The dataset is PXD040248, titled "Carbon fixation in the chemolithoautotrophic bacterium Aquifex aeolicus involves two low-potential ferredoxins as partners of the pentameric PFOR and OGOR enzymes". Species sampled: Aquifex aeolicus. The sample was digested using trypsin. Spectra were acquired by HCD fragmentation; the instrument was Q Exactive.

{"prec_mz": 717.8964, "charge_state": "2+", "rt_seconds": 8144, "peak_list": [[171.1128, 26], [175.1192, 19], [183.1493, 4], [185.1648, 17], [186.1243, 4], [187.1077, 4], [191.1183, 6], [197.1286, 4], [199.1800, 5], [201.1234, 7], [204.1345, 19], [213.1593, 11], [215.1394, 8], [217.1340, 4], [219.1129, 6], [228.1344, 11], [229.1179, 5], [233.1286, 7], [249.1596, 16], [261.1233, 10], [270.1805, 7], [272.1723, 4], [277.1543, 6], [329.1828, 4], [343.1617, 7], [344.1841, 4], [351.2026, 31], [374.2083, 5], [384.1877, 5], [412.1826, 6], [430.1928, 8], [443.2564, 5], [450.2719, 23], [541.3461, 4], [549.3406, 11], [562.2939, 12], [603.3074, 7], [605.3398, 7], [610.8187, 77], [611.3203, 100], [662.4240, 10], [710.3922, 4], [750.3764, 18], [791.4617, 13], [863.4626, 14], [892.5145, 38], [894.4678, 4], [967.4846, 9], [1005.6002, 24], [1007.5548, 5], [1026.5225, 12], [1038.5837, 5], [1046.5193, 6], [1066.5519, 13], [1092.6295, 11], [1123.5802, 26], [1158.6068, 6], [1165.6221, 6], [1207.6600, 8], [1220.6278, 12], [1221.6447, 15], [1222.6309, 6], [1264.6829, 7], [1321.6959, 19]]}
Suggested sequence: LGGN(+0.98)SLTELVVFGK, probability 99%
Mods: deamidation on N4
Theoretical neutral mass: 1433.7766 Da
Matched intensity: 35%
Bonds covered: 12 of 13
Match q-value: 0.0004
Source protein: Succinate dehydrogenase flavoprotein subunit (frdA, O66855)
Residues: 386-399
Annotation:
| m/z | ion |
|---|---|
| 204.1345 | y2 |
| 351.2026 | y3 |
| 450.2719 | y4 |
| 549.3406 | y5 |
| 662.4240 | y6 |
| 791.4617 | y7 |
| 892.5145 | y8 |
| 1005.6002 | y9 |
| 1092.6295 | y10 |
| 1207.6600 | y11 |
| 1264.6829 | y12 |
| 1321.6959 | y13 |
| 171.1128 | b2 |
| 228.1344 | b3 |
| 343.1617 | b4 |
| 430.1928 | b5 |
| 186.1243 | y2-H2O |
| 187.1077 | y2-NH3 |
| 412.1826 | b5-H2O |
| 344.1841 | internal LTE |